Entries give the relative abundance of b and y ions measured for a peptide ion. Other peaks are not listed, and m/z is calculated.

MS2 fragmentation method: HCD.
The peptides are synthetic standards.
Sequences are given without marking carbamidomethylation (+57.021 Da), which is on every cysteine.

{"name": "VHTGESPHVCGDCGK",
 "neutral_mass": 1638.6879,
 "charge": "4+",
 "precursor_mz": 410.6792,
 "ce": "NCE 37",
 "MZ": [147.113, 204.134, 237.135, 338.182, 364.165, 395.204, 423.199, 466.689, 479.192, 524.246, 536.213, 696.244, 708.331, 795.312],
 "y": [240, 330, 1000, 110, 530, 150, 100, 220, 130, 160, 180, 280, 30, 250],
 "annotation": ["y1", "y2", "b2", "b3", "y3", "b4", "b8++", "y8++", "y4", "b5", "y5", "y6", "b7", "y7"]}

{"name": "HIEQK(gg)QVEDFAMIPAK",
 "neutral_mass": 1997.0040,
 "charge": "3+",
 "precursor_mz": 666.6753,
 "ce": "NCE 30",
 "MZ": [147.113, 218.150, 251.150, 315.203, 375.698, 380.193, 428.287, 439.728, 489.262, 508.251, 553.783, 559.327, 611.297, 630.364, 720.349, 750.389, 777.433, 874.438, 878.448, 892.460, 1021.502, 1120.571],
 "y": [160, 60, 200, 1000, 70, 100, 100, 160, 90, 190, 30, 90, 70, 170, 80, 70, 140, 40, 120, 210, 290, 120],
 "annotation": ["y1", "y2", "b2", "y3", "b5++", "b3", "y4", "b6++", "b7++", "b4", "b8++", "y5", "b9++", "y6", "b11++", "b5", "y7", "y14++", "b6", "y8", "y9", "y10"]}

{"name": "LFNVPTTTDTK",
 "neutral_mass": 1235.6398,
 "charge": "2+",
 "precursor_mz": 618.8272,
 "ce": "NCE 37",
 "MZ": [147.113, 248.160, 261.160, 363.187, 375.203, 382.195, 464.235, 474.271, 565.283, 666.330, 763.383, 862.452, 976.495, 1123.563],
 "y": [50, 230, 520, 100, 500, 30, 140, 30, 180, 110, 1000, 80, 100, 20],
 "annotation": ["y1", "y2", "b2", "y3", "b3", "y7++", "y4", "b4", "y5", "y6", "y7", "y8", "y9", "y10"]}

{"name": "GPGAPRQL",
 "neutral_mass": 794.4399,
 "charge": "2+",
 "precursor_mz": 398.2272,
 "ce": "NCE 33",
 "MZ": [155.081, 212.103, 257.161, 260.160, 283.140, 332.680, 369.716, 416.262, 513.314, 584.352, 641.373],
 "y": [220, 260, 20, 20, 70, 10, 90, 20, 760, 120, 1000],
 "annotation": ["b2", "b3", "y4++", "y2", "b4", "b7++", "y7++", "y3", "y4", "y5", "y6"]}

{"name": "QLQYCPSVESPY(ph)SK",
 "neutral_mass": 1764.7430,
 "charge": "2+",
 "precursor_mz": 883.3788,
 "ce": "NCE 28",
 "MZ": [234.145, 242.150, 370.208, 477.174, 533.272, 537.231, 574.227, 617.247, 661.259, 693.302, 790.302, 889.370, 976.402, 1073.455, 1192.530, 1233.486, 1396.549],
 "y": [40, 140, 190, 20, 120, 50, 400, 80, 360, 20, 120, 80, 90, 1000, 20, 190, 310],
 "annotation": ["y2", "b2", "b3", "y3", "b4", "y9++", "y4", "y10++", "y5", "b5", "y6", "y7", "y8", "y9", "b10", "y10", "y11"]}

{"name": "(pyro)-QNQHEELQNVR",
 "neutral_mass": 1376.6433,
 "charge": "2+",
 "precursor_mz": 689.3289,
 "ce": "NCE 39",
 "MZ": [175.119, 226.082, 274.187, 388.230, 491.200, 512.762, 516.289, 620.242, 629.373, 749.285, 758.416, 862.369, 887.458, 990.428, 1024.517, 1104.470],
 "y": [530, 380, 160, 250, 450, 300, 370, 310, 550, 280, 770, 100, 1000, 50, 260, 20],
 "annotation": ["y1", "b2", "y2", "y3", "b4", "y8++", "y4", "b5", "y5", "b6", "y6", "b7", "y7", "b8", "y8", "b9"]}

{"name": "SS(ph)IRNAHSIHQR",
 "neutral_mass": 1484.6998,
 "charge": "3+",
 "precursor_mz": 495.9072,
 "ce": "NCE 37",
 "MZ": [175.119, 220.622, 277.164, 303.178, 320.680, 389.209, 424.728, 440.236, 481.749, 553.320, 559.800, 616.342, 640.353, 777.411, 848.449, 962.492],
 "y": [260, 230, 60, 210, 100, 140, 20, 910, 30, 540, 30, 30, 1000, 70, 20, 10],
 "annotation": ["y1", "y3++", "y4++", "y2", "y5++", "y6++", "y7++", "y3", "y8++", "y4", "y9++", "y10++", "y5", "y6", "y7", "y8"]}

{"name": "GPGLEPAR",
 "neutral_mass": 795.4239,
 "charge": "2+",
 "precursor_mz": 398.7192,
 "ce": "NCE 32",
 "MZ": [155.081, 175.119, 212.103, 246.156, 325.187, 343.209, 370.208, 472.251, 585.336, 642.357],
 "y": [310, 190, 280, 10, 40, 600, 190, 400, 180, 1000],
 "annotation": ["b2", "y1", "b3", "y2", "b4", "y3", "y7++", "y4", "y5", "y6"]}

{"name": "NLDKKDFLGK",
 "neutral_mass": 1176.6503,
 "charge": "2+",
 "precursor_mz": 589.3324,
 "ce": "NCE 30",
 "MZ": [147.113, 204.134, 317.218, 418.255, 431.227, 464.287, 471.256, 475.769, 487.769, 516.280, 532.311, 579.314, 599.351, 707.409, 714.378, 835.504, 861.446, 950.531, 974.531, 1031.552, 1063.615],
 "y": [310, 1000, 200, 110, 10, 340, 270, 650, 10, 30, 400, 300, 70, 450, 190, 40, 250, 90, 410, 160, 40],
 "annotation": ["y1", "y2", "y3", "y7++", "b7++", "y4", "b4", "y8++", "b8++", "b9++", "y9++", "y5", "b5", "y6", "b6", "y7", "b7", "y8", "b8", "b9", "y9"]}